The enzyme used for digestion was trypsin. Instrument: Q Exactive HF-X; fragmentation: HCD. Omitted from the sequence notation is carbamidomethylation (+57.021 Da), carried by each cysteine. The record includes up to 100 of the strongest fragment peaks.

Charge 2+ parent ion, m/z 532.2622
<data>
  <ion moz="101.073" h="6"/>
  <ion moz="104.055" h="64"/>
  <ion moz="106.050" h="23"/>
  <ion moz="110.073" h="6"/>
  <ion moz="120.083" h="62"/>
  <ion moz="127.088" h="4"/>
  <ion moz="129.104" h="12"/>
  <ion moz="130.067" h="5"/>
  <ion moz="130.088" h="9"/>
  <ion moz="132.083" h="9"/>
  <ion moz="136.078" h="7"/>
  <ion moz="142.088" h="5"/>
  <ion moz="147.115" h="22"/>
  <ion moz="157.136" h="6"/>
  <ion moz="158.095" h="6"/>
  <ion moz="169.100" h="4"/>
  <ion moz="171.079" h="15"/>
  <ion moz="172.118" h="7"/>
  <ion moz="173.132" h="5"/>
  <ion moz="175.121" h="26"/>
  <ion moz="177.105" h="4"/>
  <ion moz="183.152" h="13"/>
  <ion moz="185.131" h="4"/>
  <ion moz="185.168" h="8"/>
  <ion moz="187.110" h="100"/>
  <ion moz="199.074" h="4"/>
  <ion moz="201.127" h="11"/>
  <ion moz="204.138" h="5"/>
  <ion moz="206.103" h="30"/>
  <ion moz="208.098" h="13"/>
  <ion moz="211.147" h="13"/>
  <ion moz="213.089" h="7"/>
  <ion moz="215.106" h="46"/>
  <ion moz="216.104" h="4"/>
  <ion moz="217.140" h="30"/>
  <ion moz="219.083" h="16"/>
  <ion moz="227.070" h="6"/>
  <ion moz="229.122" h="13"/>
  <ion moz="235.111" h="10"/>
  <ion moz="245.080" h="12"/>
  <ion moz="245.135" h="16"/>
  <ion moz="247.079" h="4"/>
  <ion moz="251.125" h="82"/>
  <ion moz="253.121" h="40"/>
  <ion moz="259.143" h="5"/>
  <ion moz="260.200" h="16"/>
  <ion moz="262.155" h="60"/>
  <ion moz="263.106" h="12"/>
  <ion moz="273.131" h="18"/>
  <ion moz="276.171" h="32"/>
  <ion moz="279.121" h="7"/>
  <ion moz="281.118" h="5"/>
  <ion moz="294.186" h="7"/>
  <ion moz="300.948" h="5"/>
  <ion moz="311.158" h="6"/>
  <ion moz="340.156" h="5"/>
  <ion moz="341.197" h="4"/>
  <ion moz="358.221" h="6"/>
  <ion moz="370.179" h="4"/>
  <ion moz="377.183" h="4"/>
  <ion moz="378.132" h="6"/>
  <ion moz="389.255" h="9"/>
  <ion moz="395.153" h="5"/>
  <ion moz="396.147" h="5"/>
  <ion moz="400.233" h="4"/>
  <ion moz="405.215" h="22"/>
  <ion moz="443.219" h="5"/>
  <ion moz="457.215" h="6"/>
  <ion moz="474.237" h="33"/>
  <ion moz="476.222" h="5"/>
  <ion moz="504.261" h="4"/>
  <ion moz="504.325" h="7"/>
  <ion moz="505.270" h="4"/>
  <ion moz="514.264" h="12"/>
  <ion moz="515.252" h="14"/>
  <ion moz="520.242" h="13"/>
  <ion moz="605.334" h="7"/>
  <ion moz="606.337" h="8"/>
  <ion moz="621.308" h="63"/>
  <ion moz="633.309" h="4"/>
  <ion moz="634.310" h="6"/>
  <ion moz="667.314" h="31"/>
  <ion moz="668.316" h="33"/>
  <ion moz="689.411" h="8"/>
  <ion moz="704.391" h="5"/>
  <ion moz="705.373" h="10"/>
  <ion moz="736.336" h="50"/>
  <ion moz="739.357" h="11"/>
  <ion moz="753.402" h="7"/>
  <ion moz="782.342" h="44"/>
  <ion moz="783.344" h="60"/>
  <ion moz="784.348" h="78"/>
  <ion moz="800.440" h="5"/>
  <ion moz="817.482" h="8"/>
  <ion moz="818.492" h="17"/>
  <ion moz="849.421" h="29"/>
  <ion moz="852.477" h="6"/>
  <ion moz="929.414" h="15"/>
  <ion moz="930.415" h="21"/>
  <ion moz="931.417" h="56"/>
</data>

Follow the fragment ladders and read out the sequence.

The neutral mass of the precursor (m/z 532.2622, 2+) is 1062.510 Da.

y ions in order from the C-terminus, measured from water plus a proton (19.018):
y1 175.121: +156.103 = R
y2 262.155: +87.034 = S
y3 377.183: +115.028 = D
y4 474.237: +97.054 = P
y5 621.308: +147.071 = F
y6 736.336: +115.028 = D
y7 849.421: +113.085 = L/I
The last y ion falls 214.10 short of MH+, which corresponds to a gap that may be D + V (this step gives no order)

The b series is read from the N-terminus and starts from a proton (1.007):
b2 215.106: +214.099 = a gap that may be D + V (this step gives no order)
b4 443.219: +228.113 = a gap that may be D + L/I, or E + V, or M + P (this step gives no order)

Partial sequence: [214.099 Da]LDFPDSR. L stands for leucine or isoleucine, which have the same mass.

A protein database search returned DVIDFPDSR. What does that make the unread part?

214.099: DV, 214.095 by calculation
The whole peptide comes to 1062.498 Da, against 1062.510 measured.

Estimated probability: 99%
Peak identities: 187.110: a(2), 621.308: y(5), 120.083: Imm-F, 262.155: y(2), 736.336: y(6), 215.106: b(2), 474.237: y(4), 849.421: y(7), 175.121: y(1), 311.158: y(5)++, 158.095: y(1)-NH3, 457.215: y(4)-NH3, 443.219: b(4), 377.183: y(3)